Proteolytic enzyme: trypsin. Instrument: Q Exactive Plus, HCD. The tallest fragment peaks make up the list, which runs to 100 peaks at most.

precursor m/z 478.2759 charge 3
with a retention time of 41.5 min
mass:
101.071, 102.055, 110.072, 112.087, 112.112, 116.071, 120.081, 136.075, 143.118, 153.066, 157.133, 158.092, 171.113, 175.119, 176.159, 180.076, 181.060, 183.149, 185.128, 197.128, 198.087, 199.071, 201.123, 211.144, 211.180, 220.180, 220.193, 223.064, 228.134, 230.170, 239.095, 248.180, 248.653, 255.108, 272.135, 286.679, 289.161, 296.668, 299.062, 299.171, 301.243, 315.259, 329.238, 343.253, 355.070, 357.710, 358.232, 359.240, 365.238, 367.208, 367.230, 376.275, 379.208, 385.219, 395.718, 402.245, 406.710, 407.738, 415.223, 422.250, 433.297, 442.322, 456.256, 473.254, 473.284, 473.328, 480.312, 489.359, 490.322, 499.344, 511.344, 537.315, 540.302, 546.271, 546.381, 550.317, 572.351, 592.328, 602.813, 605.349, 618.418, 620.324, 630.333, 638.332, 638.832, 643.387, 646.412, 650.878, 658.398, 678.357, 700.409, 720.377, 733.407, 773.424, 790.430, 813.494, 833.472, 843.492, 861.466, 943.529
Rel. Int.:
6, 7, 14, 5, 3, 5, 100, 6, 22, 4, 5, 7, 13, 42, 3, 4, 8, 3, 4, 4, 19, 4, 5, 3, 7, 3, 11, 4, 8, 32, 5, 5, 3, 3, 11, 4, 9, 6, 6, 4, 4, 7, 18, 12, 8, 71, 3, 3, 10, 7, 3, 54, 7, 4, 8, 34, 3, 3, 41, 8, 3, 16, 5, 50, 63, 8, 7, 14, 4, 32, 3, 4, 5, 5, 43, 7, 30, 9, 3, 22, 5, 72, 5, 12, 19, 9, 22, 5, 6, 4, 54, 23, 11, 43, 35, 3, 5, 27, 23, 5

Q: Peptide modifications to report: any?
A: Yes, modified as follows: a TMT 6/10/11-plex tag on the N-terminus.

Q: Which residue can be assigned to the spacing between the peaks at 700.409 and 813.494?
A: The interval measures 113.085 and matches leucine or isoleucine (L/I), residue mass 113.084.

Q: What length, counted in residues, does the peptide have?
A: Peptide length = 11 residues.

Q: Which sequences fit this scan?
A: [+229.1629]-QDFLGAVALNR
Conf.: 0.99

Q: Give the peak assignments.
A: 120.08 (F immonium); 620.32 (b3); 473.28 (y4); 700.41 (y7); 473.25 (b2); 175.12 (y1); 790.43 (b5); 402.25 (y3); 230.17 (cleaved tag); 572.35 (y5); 861.47 (b6); 143.12 (int. LG-CO); 171.11 (int. LG); 733.41 (b4); 272.14 (y2-NH3); 289.16 (y2); 592.33 (a3); 643.39 (y6); 228.13 (int. LN); 158.09 (y1-NH3); 101.07 (Q immonium); 112.09 (R-NH3 immonium); 157.13 (int. AL-CO); 833.47 (a6); 943.53 (y9-NH3); 456.26 (y4-NH3); 286.68 (y5++); 185.13 (int. AL); 299.17 (int. ALN); 385.22 (y3-NH3); 358.23 (b1); 813.49 (y8)